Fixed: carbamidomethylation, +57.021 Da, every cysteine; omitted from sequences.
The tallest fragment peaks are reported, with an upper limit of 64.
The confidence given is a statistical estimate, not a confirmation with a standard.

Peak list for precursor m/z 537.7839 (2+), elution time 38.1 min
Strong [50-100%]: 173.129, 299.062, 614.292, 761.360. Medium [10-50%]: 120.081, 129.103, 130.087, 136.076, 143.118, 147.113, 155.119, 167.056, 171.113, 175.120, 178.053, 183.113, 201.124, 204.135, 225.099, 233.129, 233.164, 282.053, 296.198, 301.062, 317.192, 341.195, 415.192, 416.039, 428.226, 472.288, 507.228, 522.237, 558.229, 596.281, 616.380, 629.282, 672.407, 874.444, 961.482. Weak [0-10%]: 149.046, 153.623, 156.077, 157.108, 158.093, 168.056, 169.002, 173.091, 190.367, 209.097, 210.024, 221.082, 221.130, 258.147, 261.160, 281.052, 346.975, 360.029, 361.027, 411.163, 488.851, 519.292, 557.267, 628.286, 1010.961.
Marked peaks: y1 +K (147.11) | y2 +G (204.14) | y3 +H (341.20) | y4 +S (428.23) | y5 +E (557.27) | y6 +G (614.29) | y7 +F (761.36) | y8 +I (874.44) | y9 +S (961.48) | b2 +LS (201.12) | y1-H2O (129.10) | y1-NH3 (130.09) | y6-H2O (596.28) | b2-H2O (183.11) | b3-H2O (296.20) | a2 (173.13) | internal SH (225.10) | internal IF-CO (233.16) | internal IF (261.16) | internal GESH (411.16) | immonium F (120.08)
Proposed peptide: LSIFGESHGK
Match probability: 99%
Matched intensity: 53%
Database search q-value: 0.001

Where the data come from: The digest was prepared with trypsin. Spectra were acquired by HCD fragmentation; the instrument was Q Exactive.